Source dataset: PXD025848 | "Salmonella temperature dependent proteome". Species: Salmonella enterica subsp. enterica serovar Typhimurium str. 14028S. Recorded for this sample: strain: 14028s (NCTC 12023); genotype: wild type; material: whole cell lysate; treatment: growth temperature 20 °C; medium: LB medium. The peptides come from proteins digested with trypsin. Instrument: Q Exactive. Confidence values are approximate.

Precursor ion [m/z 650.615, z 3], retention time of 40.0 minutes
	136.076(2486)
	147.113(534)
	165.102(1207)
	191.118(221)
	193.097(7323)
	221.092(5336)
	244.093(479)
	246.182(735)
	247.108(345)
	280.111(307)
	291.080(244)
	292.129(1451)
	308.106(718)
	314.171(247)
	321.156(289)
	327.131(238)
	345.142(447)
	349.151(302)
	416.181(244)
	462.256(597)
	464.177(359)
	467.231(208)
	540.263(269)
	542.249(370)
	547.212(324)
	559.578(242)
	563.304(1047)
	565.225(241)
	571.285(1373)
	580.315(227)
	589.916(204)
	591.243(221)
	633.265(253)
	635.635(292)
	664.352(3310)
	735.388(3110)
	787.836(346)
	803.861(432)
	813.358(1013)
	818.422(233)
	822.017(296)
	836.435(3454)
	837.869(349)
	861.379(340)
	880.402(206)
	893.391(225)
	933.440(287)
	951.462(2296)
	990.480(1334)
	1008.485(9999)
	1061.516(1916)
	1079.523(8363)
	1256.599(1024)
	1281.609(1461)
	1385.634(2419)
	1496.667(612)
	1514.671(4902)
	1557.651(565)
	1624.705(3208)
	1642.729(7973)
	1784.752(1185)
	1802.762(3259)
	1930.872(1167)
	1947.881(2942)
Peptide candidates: {"FC(+57.02)QEEDSSTSRPYTSR": "90%"}
Chemical formula: C79H120N24O32S
Theoretical neutral mass: 1948.8221 Da
Share of listed intensity explained: 28%
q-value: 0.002
Ion assignments: 136.076 [Y immonium]; 280.111 [a2]; 308.106 [b2]; 571.285 [y10^2]; 813.358 [y14-NH3^2]; 1256.599 [y11]; 1385.634 [y12]; 1496.667 [y13-H2O]; 1514.671 [y13]; 1642.729 [y14]; 1784.752 [y15-H2O]; 1802.762 [y15]
Another precursor seems to contribute: GYAGDTATTSEVK [z=2] - 147.113 [y1]; 221.092 [b2]; 246.182 [y2]; 292.129 [b3]; 349.151 [b4]; 462.256 [y4]; 464.177 [b5]; 563.304 [y5]; 565.225 [b6]; 664.352 [y6]; 735.388 [y7]; 836.435 [y8]; 951.462 [y9]; 1008.485 [y10]; 1079.523 [y11]